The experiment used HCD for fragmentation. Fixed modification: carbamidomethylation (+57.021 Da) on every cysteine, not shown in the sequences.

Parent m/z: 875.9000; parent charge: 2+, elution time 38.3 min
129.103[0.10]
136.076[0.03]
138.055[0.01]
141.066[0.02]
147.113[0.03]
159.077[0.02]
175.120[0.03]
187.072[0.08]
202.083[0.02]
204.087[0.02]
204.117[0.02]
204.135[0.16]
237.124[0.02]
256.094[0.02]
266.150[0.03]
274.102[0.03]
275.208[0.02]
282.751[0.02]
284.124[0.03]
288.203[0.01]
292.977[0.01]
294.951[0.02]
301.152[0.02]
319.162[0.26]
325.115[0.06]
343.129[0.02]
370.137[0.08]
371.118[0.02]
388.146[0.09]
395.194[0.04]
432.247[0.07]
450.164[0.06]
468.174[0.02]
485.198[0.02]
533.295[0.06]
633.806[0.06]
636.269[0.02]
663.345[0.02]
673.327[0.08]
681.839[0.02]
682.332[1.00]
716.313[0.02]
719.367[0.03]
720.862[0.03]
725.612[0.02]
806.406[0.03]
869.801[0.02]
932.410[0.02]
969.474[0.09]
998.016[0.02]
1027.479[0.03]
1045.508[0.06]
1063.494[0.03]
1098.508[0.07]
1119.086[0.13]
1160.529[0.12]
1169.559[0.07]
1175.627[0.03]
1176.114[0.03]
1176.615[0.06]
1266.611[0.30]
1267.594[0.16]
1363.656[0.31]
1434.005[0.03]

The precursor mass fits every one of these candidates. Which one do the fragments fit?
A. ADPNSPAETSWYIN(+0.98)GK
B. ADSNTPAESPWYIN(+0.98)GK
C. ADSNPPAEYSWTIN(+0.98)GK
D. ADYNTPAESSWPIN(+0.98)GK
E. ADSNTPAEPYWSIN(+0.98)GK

Chosen: C (ADSNPPAEYSWTIN(+0.98)GK).

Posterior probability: 99%
Matched peaks:
- 129.103: y1-H2O
- 136.076: immonium Y
- 147.113: y1
- 159.077: a2
- 187.072: b2
- 202.083: int(SN)
- 204.135: y2
- 256.094: b3-H2O
- 266.150: int(PPA)
- 274.102: b3
- 301.152: y3-H2O
- 319.162: y3
- 370.137: b4-H2O
- 371.118: b4-NH3
- 388.146: b4
- 395.194: int(PPAE)
- 432.247: y4
- 468.174: b5-NH3
- 485.198: b5
- 533.295: y5
- 633.806: y11 2+
- 636.269: b7-NH3
- 673.327: y12-H2O 2+
- 682.332: y12 2+
- 719.367: y6
- 806.406: y7
- 969.474: y8
- 1098.508: y9
- 1169.559: y10
- 1266.611: y11
- 1363.656: y12